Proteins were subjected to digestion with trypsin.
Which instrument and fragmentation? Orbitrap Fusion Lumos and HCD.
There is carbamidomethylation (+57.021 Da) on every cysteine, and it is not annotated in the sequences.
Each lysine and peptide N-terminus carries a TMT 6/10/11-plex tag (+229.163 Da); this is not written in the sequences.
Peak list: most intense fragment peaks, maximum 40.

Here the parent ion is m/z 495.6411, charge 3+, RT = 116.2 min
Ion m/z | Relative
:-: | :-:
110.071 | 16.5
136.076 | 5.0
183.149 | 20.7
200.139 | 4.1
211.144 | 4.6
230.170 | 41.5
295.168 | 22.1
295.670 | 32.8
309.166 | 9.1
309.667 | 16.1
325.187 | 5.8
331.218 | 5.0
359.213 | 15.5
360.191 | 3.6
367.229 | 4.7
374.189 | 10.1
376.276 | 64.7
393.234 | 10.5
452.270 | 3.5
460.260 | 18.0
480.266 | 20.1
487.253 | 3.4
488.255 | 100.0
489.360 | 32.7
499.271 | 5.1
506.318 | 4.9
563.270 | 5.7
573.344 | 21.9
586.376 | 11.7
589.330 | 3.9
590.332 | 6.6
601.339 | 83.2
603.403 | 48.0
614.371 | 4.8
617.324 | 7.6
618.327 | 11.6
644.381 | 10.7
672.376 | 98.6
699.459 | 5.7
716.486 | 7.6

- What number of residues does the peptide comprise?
  The peptide is 9 residues long.

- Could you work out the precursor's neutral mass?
  1483.901 Da [(m/z − 1.00728) × 3].

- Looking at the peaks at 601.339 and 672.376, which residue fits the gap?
  Gap: 71.037 | Match: alanine (A) | Residue mass: 71.037

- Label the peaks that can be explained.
  183.15 → int. PI-28
211.14 → int. PI
230.17 → whole tag
325.19 → int. PIN
331.22 → a1
359.21 → b1
376.28 → y1
460.26 → a2
488.26 → b2
489.36 → y2
573.34 → a3
586.38 → y3-17
601.34 → b3
603.40 → y3
644.38 → a4
672.38 → b4
699.46 → y4-17
716.49 → y4

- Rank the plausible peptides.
  EEIAPINLK
Conf.: secure, 99%